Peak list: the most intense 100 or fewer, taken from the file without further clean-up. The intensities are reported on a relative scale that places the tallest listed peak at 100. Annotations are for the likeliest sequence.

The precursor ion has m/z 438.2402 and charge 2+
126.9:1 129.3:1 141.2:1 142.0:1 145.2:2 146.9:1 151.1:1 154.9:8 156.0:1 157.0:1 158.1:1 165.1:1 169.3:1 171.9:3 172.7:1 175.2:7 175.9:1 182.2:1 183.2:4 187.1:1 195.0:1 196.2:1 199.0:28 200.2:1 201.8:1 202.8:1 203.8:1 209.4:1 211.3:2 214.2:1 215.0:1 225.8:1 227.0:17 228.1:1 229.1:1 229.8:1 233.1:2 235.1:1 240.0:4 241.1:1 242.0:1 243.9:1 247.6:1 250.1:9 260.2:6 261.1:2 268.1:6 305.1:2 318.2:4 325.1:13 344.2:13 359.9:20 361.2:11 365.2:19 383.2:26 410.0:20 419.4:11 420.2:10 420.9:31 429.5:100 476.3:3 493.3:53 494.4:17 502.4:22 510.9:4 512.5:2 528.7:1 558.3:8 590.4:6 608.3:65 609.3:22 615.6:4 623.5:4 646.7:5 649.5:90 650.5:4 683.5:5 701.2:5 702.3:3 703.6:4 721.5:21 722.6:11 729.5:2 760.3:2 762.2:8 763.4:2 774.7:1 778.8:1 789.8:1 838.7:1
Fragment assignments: 175.2 = y1 +R; 365.2 = y2 +W[Trp->Kynurenin]; 493.3 = y3 +K; 608.3 = y4 +D; 721.5 = y5 +L; 361.2 = y5(2+); 410.0 = y6(2+) +P; 268.1 = b3 +GPL; 383.2 = b4 +D; 476.3 = y3-17; 590.4 = y4-18; 703.6 = y5-18; 250.1 = b3-18; 683.5 = b6-18; 429.5 = parent-18(2+); 494.4 = y3 iso1; 609.3 = y4 iso1; 722.6 = y5 iso1
Proposed peptides:
1. GPLDKW[Trp->Kynurenin]R, 90%
Modifications: oxidation to kynurenine on W6
Chemical formula: C39H62N12O11
Precursor mass error: -0.3 ppm
Share of listed intensity explained: 52%
Cleavages seen: 6 of 6
Observed mass: 874.466 Da

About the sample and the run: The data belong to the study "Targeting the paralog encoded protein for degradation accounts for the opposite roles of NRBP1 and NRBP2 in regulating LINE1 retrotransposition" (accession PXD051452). Organism of origin: Homo sapiens. The sample: strain: MCF-7; material: cells; extract: immunoprecipitate, in-gel trypsin digest. Peptides were produced with trypsin as the protease. Fragments were measured at unit resolution, so match them within 0.5 m/z.